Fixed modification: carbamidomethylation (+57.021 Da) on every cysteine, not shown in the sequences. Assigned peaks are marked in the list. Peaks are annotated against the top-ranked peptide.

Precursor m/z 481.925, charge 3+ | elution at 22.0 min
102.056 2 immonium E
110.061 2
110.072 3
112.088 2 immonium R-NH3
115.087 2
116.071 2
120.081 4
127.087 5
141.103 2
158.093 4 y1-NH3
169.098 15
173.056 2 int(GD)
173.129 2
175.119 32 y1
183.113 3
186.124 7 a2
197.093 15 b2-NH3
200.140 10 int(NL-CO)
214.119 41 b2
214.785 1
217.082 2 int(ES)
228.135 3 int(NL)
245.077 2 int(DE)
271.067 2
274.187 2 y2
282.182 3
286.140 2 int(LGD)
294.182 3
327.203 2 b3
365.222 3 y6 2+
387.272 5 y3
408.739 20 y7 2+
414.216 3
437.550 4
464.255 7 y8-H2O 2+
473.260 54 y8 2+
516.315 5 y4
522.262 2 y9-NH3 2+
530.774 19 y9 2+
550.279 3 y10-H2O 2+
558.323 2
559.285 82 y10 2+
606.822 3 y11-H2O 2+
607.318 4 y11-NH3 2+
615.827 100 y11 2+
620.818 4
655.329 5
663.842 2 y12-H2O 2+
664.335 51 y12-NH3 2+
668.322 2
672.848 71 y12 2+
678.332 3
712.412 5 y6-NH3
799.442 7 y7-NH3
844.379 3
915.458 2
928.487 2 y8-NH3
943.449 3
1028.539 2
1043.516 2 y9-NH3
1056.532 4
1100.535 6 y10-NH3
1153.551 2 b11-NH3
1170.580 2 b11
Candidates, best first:
- VNLGDESGRELVR	99%
Elemental formula: C59H102N20O22
Share of listed intensity explained: 88%
Cleavages seen: 11 of 12
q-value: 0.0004
Protein: Putative Fe(2+)-trafficking protein YggX (NITINOP_2472, A0A0S4KYH6)
Organism: Candidatus Nitrospira
Neutral mass: 1442.753 Da

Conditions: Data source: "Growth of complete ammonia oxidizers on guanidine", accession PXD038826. Sample source (organism): Candidatus Nitrospira inopinata. The digestion used trypsin. Precursors were fragmented using HCD; instrument: Q Exactive HF.